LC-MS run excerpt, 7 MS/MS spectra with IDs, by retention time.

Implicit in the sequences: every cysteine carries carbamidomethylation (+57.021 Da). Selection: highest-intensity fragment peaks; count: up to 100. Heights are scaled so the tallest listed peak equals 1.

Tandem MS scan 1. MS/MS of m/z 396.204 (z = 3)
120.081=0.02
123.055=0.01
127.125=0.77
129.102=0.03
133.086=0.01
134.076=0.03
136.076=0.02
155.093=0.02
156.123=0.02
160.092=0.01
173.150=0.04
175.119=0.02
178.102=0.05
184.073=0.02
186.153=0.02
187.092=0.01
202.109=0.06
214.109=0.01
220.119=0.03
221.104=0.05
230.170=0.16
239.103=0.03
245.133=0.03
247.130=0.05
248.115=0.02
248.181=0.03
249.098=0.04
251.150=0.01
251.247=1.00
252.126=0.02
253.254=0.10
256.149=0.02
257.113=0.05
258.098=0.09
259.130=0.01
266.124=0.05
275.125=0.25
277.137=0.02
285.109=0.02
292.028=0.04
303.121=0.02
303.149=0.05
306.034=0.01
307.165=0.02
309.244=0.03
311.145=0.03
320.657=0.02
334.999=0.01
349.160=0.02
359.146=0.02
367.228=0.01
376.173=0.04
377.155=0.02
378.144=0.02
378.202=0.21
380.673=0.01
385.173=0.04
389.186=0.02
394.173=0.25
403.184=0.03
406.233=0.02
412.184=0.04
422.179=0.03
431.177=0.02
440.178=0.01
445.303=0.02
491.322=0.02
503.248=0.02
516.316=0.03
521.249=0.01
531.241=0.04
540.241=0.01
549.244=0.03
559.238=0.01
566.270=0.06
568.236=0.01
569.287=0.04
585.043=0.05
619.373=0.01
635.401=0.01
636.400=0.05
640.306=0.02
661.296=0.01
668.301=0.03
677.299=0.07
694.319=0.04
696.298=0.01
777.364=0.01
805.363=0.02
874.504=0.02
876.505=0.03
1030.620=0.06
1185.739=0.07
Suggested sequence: HHHHQQHLL
Probability: 95%
Ions assigned:
247.130 → a2
257.113 → b2-H2O
275.125 → b2
394.173 → b3-H2O
403.184 → b6++
412.184 → b3
521.249 → a4
549.244 → b4
677.299 → b5
777.364 → a6
805.363 → b6

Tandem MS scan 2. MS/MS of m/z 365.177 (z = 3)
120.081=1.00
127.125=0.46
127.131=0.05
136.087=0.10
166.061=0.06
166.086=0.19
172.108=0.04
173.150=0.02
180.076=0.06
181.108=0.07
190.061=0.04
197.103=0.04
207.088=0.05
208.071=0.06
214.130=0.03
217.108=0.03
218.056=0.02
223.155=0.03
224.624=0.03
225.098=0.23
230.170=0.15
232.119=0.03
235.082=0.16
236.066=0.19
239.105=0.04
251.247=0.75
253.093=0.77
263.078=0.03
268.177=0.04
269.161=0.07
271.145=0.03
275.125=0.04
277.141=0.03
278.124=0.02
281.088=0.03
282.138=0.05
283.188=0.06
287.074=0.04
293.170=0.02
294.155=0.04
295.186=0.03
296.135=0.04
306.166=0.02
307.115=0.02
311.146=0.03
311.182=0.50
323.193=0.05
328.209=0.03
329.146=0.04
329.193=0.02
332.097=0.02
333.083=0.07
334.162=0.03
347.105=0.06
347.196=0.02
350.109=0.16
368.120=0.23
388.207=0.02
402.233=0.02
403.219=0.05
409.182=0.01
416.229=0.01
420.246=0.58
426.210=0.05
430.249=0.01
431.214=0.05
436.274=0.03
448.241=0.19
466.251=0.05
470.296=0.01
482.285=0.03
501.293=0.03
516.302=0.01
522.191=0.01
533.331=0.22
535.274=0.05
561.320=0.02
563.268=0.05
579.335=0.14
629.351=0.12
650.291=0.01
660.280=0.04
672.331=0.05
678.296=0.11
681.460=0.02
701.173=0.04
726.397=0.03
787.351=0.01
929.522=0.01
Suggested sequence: DHDPGRHLF
Probability: 99%
Ions assigned:
120.081 → Imm-F
166.086 → y1
225.098 → a2
235.082 → b2-H2O
253.093 → b2
311.182 → internal-PGR
350.109 → b3-H2O
368.120 → b3
416.229 → y3
426.210 → internal-DPGR
448.241 → internal-PGRH
522.191 → b5
629.351 → y5
660.280 → b6-H2O
678.296 → b6
726.397 → y6

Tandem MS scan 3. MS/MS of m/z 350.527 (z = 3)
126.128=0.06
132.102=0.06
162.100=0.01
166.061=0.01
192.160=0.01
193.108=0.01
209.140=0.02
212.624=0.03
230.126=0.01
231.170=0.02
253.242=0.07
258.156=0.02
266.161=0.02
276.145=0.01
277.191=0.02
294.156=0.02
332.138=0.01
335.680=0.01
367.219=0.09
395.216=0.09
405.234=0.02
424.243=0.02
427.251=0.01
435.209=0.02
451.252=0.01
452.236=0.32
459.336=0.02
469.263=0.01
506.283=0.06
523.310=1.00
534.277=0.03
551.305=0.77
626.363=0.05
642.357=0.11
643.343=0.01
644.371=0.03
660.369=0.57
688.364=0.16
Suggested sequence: RTHGVHMVL
Probability: 99%
Ions assigned:
132.102 → y1
231.170 → y2
258.156 → b2
294.156 → internal-HGV
335.680 → b6-H2O++
367.219 → a3
395.216 → b3
424.243 → a4
435.209 → b4-NH3
452.236 → b4
523.310 → a5
534.277 → b5-NH3
551.305 → b5
660.369 → a6
688.364 → b6

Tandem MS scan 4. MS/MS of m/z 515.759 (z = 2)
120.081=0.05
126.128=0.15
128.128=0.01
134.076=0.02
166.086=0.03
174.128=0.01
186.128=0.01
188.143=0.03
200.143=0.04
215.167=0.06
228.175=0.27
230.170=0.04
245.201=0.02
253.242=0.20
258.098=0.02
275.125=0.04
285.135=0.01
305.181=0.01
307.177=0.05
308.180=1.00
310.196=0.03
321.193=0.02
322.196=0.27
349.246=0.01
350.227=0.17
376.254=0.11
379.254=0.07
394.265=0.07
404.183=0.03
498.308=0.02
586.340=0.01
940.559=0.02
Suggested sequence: HHFVGVSTF
Probability: 90%
Ions assigned:
120.081 → Imm-F
166.086 → y1
275.125 → b2
404.183 → b3-H2O

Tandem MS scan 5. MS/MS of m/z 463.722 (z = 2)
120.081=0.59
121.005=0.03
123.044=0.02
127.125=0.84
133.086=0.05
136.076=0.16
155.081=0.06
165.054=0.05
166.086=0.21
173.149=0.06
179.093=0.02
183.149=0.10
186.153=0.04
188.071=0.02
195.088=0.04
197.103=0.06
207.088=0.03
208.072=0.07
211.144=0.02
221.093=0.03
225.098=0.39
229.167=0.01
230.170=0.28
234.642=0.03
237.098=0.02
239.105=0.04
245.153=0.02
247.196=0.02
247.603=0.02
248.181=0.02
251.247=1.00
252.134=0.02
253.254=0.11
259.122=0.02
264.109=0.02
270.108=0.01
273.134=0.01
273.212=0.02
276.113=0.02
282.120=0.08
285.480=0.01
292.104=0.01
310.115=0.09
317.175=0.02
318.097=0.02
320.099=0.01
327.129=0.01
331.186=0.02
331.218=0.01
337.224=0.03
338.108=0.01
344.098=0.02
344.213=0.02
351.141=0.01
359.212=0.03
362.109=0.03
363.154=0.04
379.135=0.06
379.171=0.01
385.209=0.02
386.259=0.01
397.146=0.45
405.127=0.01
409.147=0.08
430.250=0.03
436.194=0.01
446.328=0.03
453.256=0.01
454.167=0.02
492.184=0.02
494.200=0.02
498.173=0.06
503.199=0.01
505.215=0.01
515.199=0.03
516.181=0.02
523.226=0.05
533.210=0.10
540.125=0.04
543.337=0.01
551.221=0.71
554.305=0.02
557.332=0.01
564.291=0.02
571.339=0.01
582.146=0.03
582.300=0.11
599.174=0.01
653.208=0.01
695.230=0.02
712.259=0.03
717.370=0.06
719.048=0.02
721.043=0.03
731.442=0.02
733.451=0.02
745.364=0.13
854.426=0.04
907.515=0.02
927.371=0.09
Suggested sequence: SHGDPGPLF
Probability: 99%
Ions assigned:
120.081 → Imm-F
166.086 → y1
197.103 → a2
207.088 → b2-H2O
225.098 → b2
247.603 → b5++
252.134 → internal-PGP
264.109 → b3-H2O
270.108 → internal-GDP
276.113 → b6++
282.120 → b3
310.115 → internal-HGD
327.129 → internal-GDPG
379.135 → b4-H2O
397.146 → b4
494.200 → b5
523.226 → a6
533.210 → b6-H2O
551.221 → b6

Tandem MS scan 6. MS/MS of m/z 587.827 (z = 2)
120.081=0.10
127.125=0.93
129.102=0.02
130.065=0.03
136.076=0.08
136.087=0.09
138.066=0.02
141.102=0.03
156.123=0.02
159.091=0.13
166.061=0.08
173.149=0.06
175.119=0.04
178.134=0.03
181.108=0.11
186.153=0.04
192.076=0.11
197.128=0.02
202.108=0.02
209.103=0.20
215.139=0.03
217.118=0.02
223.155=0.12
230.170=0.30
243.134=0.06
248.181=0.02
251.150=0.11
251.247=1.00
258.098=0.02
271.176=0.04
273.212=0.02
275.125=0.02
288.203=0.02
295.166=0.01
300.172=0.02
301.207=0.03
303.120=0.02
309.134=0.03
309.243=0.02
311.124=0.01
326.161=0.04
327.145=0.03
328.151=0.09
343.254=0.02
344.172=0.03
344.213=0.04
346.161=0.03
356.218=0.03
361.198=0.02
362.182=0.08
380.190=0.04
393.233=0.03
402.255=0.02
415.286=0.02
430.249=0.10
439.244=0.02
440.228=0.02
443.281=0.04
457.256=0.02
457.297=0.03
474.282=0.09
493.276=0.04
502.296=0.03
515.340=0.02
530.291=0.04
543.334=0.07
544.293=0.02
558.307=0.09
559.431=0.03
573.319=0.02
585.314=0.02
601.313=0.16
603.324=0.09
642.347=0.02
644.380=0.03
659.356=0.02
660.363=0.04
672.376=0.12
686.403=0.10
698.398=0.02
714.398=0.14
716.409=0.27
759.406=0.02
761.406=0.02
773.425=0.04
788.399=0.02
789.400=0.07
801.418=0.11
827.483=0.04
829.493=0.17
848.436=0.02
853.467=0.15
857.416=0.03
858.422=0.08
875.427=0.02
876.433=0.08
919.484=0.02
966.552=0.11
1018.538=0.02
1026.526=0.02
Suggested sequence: AHHLELWRL
Probability: 95%
Ions assigned:
159.091 → Imm-W
181.108 → a2
209.103 → b2
271.176 → y2-NH3
288.203 → y2
328.151 → b3-H2O
346.161 → b3
457.256 → y3-NH3
474.282 → y3
698.398 → y5-H2O
716.409 → y5
829.493 → y6
966.552 → y7
1026.526 → b8-NH3

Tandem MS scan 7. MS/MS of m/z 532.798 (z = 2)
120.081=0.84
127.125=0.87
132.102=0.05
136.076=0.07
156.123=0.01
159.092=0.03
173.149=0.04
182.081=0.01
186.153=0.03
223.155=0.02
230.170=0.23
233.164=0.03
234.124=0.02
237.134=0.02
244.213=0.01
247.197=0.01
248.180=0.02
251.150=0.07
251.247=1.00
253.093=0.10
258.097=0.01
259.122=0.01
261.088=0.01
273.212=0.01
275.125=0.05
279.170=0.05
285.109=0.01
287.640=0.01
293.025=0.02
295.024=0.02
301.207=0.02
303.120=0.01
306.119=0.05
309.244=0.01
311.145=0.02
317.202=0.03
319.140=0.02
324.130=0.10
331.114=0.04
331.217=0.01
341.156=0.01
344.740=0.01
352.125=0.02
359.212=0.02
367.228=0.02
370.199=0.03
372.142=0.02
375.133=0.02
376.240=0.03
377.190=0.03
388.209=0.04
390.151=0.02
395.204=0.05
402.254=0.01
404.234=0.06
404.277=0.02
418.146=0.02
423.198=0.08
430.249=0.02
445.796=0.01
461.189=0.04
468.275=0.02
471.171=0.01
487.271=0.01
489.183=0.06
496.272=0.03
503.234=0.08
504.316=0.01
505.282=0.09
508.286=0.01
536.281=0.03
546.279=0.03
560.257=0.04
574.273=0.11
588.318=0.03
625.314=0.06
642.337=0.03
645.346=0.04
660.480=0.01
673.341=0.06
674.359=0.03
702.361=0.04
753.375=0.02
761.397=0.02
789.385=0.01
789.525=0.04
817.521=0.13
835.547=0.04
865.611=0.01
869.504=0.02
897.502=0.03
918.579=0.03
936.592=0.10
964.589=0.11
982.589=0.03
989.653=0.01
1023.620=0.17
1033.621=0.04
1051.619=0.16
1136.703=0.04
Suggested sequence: IHHDAVIFL
Probability: 95%
Ions assigned:
120.081 → Imm-F
132.102 → y1
223.155 → a2
251.150 → b2
279.170 → y2
287.640 → b5++
324.130 → internal-HDA
370.199 → b3-H2O
388.209 → b3
390.151 → internal-HHD
423.198 → internal-HDAV
461.189 → internal-HHDA
503.234 → b4
546.279 → a5
574.273 → b5
645.346 → a6
673.341 → b6

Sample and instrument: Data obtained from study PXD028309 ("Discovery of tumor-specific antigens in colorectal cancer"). Sample organism: Homo sapiens. Sample conditions: material: colon tissue (tumor and matched normal adjacent tissue); clinical group: colorectal cancer patient; extract: MHC class I immunoprecipitation (W6/32); tmt channels: normal adjacent tissue (126) and tumor (127N). Keep in mind that nobody digested this sample with a protease before measuring it. Run on Orbitrap Exploris 480.